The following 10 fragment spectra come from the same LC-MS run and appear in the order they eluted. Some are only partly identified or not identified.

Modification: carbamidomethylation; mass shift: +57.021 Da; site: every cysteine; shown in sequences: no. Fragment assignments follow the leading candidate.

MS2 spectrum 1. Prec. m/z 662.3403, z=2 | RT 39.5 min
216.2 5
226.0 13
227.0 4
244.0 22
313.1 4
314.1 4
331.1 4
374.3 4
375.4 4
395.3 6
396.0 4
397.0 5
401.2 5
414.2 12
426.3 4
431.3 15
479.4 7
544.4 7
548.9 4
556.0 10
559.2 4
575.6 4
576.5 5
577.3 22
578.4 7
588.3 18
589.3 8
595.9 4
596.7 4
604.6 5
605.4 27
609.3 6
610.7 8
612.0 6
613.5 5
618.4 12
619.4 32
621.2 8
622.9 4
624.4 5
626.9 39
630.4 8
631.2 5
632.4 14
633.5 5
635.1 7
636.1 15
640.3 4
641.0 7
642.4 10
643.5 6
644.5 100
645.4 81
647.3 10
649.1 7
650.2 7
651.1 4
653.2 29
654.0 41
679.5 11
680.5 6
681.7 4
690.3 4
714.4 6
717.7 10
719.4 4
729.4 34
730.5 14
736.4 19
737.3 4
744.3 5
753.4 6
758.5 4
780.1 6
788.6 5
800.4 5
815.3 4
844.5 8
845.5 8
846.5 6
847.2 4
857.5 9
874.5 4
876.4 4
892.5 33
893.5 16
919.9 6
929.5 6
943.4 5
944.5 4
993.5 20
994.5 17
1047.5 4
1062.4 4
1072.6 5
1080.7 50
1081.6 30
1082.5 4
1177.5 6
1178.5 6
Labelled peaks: y4 374.3 | y5 431.3 | y6 544.4 | y8 729.4 | y9 892.5 | y10 993.5 | y11 1080.7 | y12++ 605.4 | b2 244.0 | b3 331.1 | b12 1177.5 | b2-H2O 226.0 | b3-H2O 313.1 | b3-NH3 314.1 | b5-H2O 577.3 | b8-NH3 876.4 | a2 216.2 | b4-H2O or y5-NH3 414.2 | parent-H2O++ 653.2 | b5-H2O 13C 578.4 | y8 13C 730.5 | y11 13C 1081.6
Rank 1: NQ(+0.98)STYANLGAGVK
Conf.: more likely than not
Runners-up: N(+0.98)QSTYANLGAGVK (less likely)
The fragments leave the site open.

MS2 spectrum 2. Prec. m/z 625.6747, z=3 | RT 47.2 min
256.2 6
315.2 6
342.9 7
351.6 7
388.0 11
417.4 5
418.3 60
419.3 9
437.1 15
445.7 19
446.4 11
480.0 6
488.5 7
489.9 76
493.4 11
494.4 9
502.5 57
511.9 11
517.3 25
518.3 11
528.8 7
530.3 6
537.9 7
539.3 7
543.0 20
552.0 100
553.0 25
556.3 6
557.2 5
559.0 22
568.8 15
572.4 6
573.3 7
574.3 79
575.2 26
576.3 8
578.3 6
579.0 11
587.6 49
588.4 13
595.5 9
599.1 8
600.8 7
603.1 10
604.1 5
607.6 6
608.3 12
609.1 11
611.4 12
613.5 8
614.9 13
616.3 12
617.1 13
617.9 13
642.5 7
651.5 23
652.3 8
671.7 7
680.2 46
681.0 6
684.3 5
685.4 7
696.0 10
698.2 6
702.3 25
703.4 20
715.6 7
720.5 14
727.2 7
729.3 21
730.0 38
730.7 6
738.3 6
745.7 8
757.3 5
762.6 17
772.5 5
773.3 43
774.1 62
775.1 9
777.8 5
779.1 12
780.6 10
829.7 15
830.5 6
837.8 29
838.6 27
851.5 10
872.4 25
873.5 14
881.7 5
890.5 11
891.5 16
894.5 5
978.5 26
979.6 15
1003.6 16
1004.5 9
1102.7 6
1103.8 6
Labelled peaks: y4 418.3 | y5 517.3 | y6 574.3 | y7 702.3 | y7++ 351.6 | y8 773.3 | b6 613.5 | b8 890.5 | b8++ 445.7 | b9 1003.6 | b9++ 502.5 | b10 1102.7 | b10++ 552.0 | b11++ 587.6 | b12++ 651.5 | b13++ 680.2 | y6-H2O 556.3 | y7-H2O 684.3 | b14-H2O++ 720.5 | y10++ or b9-H2O++ 493.4 | y9 or b8-H2O 872.4 | y4 13C 419.3 | y5 13C 518.3 | y6 13C 575.2 | b9 13C 1004.5
Rank 1: RAQSVANYLVAQGVN(+0.98)GAR
Conf.: highly likely
Order taken from the database: R1-A6, N7-Y8, N15-R18

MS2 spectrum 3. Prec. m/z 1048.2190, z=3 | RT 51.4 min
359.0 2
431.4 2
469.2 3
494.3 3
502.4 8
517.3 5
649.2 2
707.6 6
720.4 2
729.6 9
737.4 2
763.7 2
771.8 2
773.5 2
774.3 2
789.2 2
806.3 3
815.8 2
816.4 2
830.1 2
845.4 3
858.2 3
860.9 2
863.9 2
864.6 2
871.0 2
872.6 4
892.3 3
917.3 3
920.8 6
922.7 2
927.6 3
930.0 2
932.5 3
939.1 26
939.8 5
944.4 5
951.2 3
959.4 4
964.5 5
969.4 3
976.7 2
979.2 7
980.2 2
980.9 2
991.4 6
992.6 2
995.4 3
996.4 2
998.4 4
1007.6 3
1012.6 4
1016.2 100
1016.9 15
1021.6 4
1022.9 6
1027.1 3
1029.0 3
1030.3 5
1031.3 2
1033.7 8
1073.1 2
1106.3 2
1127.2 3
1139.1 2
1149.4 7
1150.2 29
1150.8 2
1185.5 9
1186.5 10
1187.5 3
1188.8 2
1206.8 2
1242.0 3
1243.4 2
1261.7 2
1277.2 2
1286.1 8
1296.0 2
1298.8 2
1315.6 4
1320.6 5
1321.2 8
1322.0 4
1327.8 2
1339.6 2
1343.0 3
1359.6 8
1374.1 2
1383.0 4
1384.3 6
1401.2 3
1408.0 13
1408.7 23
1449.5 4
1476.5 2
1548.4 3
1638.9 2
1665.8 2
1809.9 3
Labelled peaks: y4 431.4 | y5 502.4 | y9 959.4 | y11 1185.5 | y26++ 1408.0 | y26+++ 939.1 | b16++ 871.0 | b18++ 979.2 | b22++ 1206.8
Rank 1: TLLPFSGKPYRPSPAQSEPETQLDAGQAR with an M+1 precursor
Conf.: almost certain
Order taken from the database: T1-L3, P4-Q16, S17-E18, P19-E20, T21-Q22, L23-D24, G26-R29

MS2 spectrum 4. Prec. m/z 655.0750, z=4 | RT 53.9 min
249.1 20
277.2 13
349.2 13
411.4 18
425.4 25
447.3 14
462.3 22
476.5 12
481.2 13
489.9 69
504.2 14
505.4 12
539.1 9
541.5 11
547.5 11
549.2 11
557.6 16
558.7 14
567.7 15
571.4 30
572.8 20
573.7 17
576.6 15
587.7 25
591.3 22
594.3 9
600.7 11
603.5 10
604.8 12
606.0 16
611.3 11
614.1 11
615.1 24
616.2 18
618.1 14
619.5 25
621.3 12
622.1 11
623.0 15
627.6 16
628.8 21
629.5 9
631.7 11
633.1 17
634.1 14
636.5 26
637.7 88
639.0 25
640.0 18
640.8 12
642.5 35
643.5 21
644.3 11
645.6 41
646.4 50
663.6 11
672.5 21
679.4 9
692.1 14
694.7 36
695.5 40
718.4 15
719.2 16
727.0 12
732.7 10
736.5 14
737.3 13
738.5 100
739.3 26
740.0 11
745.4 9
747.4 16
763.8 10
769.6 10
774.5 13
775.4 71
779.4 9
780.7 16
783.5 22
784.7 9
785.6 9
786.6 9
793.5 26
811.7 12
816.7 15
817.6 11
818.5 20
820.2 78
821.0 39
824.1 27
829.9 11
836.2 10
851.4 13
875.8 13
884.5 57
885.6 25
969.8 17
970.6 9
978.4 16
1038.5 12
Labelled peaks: y3 349.2 | y4 462.3 | y5 591.3 | y11++ 572.8 | y12++ 637.7 | y13++ 694.7 | y14++ 738.5 | y15++ 820.2 | y16++ 884.5 | b2 277.2 | b5 679.4 | b8 978.4 | b8++ 489.9 | b11++ 672.5 | a2 249.1 | b7++ or y12+++ 425.4
Rank 1: FEQHHGIEYSDEALRAAAELSSR with an M+1 precursor
Conf.: almost certain
Order taken from the database: F1-E2, Q3-H5, G6-I7, A13-A18, S21-R23

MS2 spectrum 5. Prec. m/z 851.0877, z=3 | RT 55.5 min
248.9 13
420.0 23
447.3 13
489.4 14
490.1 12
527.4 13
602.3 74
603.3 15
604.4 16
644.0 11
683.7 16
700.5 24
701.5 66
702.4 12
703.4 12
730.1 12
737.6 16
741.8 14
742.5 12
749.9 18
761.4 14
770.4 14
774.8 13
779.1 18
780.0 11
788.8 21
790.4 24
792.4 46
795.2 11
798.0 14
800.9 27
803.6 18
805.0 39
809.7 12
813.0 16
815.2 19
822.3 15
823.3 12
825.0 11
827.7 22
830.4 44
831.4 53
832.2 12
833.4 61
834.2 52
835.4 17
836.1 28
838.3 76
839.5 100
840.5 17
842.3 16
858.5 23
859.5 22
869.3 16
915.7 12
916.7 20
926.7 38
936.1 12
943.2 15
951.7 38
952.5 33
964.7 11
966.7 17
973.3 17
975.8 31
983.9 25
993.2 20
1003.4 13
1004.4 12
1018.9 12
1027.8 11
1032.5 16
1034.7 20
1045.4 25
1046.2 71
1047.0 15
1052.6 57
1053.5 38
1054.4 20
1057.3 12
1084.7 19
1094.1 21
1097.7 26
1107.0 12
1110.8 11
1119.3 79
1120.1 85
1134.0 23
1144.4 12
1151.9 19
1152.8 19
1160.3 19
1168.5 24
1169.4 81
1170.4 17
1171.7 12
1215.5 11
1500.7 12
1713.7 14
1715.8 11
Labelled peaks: y4 489.4 | y5 602.3 | y6 701.5 | y7 838.3 | y7++ 420.0 | y9 1052.6 | y14++ 790.4 | y15 1715.8 | y15++ 858.5 | y19++ 1045.4 | y20++ 1119.3 | y21++ 1168.5 | y22+++ 822.3 | b9 973.3 | b11 1215.5 | b15++ 800.9 | b16 1713.7 | b18++ 975.8 | b19++ 1032.5 | y9-H2O 1034.7 | b7-H2O 703.4 | b18-H2O++ 966.7 | y8 or y17++ 951.7 | y5 13C 603.3 | y6 13C 702.4 | y9 13C 1053.5
Rank 1: SQVFSTADDNQNAVTIHVLQGER with a sodium ion in place of a proton (+21.982 Da); the site is not settled
Conf.: highly likely

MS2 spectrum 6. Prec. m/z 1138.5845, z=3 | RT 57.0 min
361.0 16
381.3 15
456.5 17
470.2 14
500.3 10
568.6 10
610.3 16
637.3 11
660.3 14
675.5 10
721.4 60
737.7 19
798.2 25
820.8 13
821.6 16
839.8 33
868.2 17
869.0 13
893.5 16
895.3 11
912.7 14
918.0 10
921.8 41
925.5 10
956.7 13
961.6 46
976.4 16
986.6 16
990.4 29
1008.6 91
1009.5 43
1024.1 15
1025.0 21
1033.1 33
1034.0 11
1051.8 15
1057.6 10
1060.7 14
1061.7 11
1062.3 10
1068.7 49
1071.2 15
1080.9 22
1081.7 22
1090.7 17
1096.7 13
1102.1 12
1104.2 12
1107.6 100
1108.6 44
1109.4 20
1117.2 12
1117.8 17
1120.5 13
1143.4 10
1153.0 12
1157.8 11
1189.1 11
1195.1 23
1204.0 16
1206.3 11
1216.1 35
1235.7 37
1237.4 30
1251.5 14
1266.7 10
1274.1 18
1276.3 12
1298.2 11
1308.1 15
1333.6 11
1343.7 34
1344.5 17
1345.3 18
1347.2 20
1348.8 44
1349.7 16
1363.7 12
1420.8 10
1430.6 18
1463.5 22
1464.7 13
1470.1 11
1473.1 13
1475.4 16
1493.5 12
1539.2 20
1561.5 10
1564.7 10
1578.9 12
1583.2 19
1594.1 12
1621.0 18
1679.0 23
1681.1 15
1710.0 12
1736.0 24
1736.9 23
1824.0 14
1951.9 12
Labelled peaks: no assignments
Rank 1: not identified

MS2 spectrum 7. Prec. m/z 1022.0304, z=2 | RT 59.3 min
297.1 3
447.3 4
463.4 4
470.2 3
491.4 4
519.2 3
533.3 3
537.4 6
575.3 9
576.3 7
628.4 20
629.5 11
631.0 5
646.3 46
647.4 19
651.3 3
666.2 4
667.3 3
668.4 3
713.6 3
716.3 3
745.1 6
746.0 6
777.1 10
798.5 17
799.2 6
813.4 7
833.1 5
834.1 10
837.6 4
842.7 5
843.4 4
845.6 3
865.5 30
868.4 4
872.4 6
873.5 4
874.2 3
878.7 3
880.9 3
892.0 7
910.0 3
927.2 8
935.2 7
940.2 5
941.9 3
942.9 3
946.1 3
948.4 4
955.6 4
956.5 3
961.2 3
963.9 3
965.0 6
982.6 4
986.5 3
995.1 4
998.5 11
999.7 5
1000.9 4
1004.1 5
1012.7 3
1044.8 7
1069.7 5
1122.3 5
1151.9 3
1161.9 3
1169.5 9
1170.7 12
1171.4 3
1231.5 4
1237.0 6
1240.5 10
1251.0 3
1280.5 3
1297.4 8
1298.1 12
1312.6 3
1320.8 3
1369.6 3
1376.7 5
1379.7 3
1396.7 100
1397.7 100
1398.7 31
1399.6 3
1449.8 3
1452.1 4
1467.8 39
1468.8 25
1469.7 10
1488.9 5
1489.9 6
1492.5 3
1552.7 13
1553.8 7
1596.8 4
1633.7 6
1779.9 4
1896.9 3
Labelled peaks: y4 537.4 | y5 666.2 | y6 813.4 | y7 927.2 | y8 998.5 | y9 1069.7 | y10 1170.7 | y12 1396.7 | y13 1467.8 | y14++ 798.5 | b4 447.3 | b5 575.3 | b6 646.3 | b8 872.4 | b13 1376.7 | y12-NH3 1379.7 | y13-H2O 1449.8 | b6-H2O 628.4 | b9-H2O 955.6 | b16-NH3 1779.9 | b6 13C 647.4 | b8 13C 873.5 | y8 13C 999.7 | y12 13C 1397.7 | y13 13C 1468.8
Rank 1: LFADKAPETAANFEQYVK with an M+1 precursor
Conf.: almost certain
Order taken from the database: L1-D4, P7-E8, Q15-K18

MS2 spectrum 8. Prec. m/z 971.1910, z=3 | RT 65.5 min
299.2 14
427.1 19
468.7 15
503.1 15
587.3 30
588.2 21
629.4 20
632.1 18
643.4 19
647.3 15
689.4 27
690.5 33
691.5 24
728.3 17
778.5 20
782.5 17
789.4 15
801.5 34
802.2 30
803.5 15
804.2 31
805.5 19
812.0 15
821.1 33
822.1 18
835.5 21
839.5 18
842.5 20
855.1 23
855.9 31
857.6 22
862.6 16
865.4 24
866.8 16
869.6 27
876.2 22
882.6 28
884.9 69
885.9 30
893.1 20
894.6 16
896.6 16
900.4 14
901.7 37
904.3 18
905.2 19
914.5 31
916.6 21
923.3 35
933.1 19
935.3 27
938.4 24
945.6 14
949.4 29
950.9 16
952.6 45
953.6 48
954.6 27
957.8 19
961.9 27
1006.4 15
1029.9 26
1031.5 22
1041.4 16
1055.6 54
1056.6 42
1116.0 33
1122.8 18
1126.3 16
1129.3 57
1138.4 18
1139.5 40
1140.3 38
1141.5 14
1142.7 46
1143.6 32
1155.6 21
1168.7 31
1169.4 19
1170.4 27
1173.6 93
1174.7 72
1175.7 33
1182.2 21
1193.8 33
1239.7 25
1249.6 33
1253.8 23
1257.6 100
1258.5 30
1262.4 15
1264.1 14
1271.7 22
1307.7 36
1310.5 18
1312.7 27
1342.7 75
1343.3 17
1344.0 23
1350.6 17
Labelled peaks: y6 778.5 | y10 1173.6 | y14++ 821.1 | y15++ 884.9 | y19++ 1055.6 | y20++ 1129.3 | y22++ 1257.6 | y24++ 1342.7 | b3 299.2 | b7 801.5 | b11 1142.7 | b16++ 869.6 | b18++ 953.6 | b12-NH3 1253.8 | b11 13C 1143.6 | y10 13C 1174.7
Rank 1: VQAVQQFGGNIKPEQLPANLFQEQAR with an M+1 precursor
Conf.: about even
Runners-up: VQAVQQ(+0.98)FGGNIKPEQLPANLFQEQAR (less likely); VQAVQ(+0.98)QFGGNIKPEQLPANLFQEQAR (less likely)

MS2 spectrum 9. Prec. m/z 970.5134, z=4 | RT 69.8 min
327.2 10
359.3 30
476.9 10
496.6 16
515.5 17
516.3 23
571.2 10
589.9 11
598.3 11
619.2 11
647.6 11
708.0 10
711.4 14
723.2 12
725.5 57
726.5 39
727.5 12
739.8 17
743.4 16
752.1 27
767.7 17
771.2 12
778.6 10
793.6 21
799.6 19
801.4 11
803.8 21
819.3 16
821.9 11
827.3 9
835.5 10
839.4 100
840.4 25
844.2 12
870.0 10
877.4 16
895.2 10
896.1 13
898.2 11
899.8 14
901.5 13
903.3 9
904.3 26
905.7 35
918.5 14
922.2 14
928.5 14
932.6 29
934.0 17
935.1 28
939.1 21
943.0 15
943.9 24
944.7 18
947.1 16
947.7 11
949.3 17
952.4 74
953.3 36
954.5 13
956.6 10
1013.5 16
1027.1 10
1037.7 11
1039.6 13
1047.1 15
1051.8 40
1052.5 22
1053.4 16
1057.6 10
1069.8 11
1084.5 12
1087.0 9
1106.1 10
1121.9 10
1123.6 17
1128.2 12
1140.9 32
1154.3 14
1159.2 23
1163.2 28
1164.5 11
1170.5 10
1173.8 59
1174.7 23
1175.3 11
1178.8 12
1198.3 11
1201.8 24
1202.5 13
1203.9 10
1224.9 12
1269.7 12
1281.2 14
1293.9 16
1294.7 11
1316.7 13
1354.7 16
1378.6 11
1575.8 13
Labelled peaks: y3 359.3 | y5 515.5 | y7 725.5 | y8 839.4 | y9 952.4 | y10 1051.8 | b10++ 496.6 | b33+++ 1140.9 | b34+++ 1173.8 | b23++ or b12-H2O 1201.8 | y8 13C 840.4 | y9 13C 953.3
Rank 1: HGNKGVVSVIMPVEDM(+15.99)PHDANGTPVDIVLNPLGVPSR with an M+2 precursor
Conf.: about even
Runners-up: HGNKGVVSVIM(+15.99)PVEDMPHDANGTPVDIVLNPLGVPSR with an M+2 precursor (less likely); HGN(+0.98)KGVVSVIMPVEDM(+15.99)PHDANGTPVDIVLNPLGVPSR with an M+1 precursor (less likely)

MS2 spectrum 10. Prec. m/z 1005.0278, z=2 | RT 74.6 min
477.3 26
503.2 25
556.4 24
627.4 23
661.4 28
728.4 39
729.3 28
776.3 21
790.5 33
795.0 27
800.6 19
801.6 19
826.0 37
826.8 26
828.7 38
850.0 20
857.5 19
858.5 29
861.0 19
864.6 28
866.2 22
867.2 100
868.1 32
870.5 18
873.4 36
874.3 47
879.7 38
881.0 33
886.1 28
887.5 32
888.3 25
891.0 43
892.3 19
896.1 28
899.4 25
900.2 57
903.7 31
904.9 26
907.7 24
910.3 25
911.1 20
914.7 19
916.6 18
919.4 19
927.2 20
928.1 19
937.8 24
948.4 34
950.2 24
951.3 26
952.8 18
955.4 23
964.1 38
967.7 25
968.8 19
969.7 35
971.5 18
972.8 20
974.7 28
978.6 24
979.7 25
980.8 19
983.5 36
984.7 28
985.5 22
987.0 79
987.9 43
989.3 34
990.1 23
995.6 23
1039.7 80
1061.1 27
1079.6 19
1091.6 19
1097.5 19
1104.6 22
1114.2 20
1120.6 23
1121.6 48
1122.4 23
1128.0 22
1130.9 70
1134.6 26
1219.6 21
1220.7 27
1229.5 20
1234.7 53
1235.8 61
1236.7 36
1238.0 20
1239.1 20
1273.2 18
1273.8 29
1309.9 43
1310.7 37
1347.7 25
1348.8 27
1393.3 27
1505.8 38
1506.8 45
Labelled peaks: y4 477.3 | y6 661.4 | y7 790.5 | y8 903.7 | y11 1234.7 | y12 1347.7 | y14 1505.8 | y16++ 874.3 | b11 1219.6 | b12 1348.8 | b8-H2O 858.5
Rank 1: FN(+0.98)QIGTLTETLEAIQMAK
Conf.: less likely
Runners-up: FNQ(+0.98)IGTLTETLEAIQMAK (less likely)
The fragments leave the site open.

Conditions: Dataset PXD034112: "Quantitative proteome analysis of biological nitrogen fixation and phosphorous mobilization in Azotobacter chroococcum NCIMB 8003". Label-free quantitative proteomics of the free-living diazotroph Azotobacter chroococcum grown under nitrogen-fixing (diazotrophic) and/or phosphorus-mobilizing conditions. Cells were sampled at matched growth and consumption rates to compare proteome changes between conditions. The dataset was later reanalysed to test how statistical methods affect functional enrichment. Sample conditions: organism: Azotobacter chroococcum; strain: NCIMB 8003; material: cells. Proteolytic enzyme: trypsin. The fragmentation method was CID, and the measurements were made on Orbitrap Fusion. Fragments were measured at unit resolution, so match them within 0.5 m/z.